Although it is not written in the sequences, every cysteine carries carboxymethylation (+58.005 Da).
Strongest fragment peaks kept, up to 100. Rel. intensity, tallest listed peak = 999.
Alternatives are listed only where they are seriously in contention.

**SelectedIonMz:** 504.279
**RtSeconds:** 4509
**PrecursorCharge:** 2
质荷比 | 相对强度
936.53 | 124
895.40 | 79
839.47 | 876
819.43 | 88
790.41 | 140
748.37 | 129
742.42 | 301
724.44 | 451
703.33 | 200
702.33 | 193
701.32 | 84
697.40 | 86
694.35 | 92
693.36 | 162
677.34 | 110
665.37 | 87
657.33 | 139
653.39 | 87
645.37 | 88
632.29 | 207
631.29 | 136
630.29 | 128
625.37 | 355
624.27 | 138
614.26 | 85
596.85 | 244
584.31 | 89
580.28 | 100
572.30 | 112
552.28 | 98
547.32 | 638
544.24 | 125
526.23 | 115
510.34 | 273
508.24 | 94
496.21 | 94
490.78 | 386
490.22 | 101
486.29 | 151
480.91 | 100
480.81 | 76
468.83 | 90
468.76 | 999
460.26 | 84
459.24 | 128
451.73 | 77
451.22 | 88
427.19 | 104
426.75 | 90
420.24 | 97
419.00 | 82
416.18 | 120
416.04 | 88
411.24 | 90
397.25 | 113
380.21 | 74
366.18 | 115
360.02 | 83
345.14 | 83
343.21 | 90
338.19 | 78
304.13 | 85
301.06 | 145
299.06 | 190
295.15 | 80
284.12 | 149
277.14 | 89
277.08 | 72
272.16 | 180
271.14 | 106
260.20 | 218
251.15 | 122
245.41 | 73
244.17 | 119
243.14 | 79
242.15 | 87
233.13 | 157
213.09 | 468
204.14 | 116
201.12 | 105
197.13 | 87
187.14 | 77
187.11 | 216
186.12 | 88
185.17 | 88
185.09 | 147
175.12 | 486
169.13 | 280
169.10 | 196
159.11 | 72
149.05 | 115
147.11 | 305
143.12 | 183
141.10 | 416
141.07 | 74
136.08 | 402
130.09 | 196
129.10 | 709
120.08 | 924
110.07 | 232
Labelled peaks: 147.11 y(1) +K | 260.20 y(2) +L | 397.25 y(3) +H | 510.34 y(4) +L | 625.37 y(5) +D | 724.44 y(6) +V | 839.47 y(7) +D | 420.24 y(7)^2 | 936.53 y(8) +P | 468.76 y(8)^2 | 169.10 b(2) +AP | 284.12 b(3) +D | 748.37 b(7) | 129.10 y(1)-18 | 130.09 y(1)-17 | 460.26 y(8)-17^2 | 141.10 a(2) | 366.18 internal DLH | 427.19 internal PDVD | 110.07 immonium H
Putative IDs: {"APDVDLHLK": "high"}
Modifications: none
Monoisotopic mass: 1006.5447 Da
Explained intensity: 34%
Bonds covered: 8 of 8
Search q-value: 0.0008
Protein: Neuroblast differentiation-associated protein AHNAK (AHNAK, Q09666)
Position in protein: 4918-4926
Taxon: Homo sapiens
Observed mass: 1006.543 Da
Residues whose order the peaks leave open: none

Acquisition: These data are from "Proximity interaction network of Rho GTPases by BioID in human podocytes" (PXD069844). Organism: Homo sapiens. Conditions of this sample: material: immortalized podocytes, streptavidin pulldown; treatment: BioID bait Cdc42; genotype: wild type. The sample was digested using trypsin. Instrument: Orbitrap Fusion.